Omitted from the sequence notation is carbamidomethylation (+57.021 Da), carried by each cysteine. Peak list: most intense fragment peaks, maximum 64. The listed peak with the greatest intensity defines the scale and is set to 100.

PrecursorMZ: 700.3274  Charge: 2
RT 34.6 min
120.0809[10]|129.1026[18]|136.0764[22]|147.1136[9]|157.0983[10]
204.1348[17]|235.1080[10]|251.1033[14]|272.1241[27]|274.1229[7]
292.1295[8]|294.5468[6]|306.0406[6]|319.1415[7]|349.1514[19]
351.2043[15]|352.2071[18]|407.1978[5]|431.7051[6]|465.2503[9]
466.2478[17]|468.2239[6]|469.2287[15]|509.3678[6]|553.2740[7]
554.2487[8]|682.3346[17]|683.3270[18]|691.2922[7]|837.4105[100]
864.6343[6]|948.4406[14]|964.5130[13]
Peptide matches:
1. GVDYQPGGSSGFTK (0.90)
Mods: none | Precursor error: -0.9 ppm | Bond coverage: 5 of 13 | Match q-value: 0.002 | From protein: 1,3-beta-glucanosyltransferase (AO090023000474, Q2UHE9) | Species: Aspergillus oryzae | Stretches of unproven order: G1-V2, Y4-Q5, P6-G7, G8-T13
Identified fragments: 837.4105 y9, 272.1241 b3, 136.0764 immonium Y, 129.1026 a2, 683.3270 y7, 948.4406 y10-NH3, 157.0983 b2, 120.0809 immonium F, 147.1136 y1, 292.1295 int YQ

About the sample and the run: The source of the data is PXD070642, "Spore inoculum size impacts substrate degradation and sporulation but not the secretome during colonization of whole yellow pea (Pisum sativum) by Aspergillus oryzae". Organisms in this study: Lathyrus oleraceus and Aspergillus oryzae RIB40. Recorded for this sample: material: aqueous extract of colonized pea; time: 7 days; medium: whole yellow pea (solid-state fermentation). Proteolysis was carried out with trypsin. The instrument in this experiment was Orbitrap Exploris 480.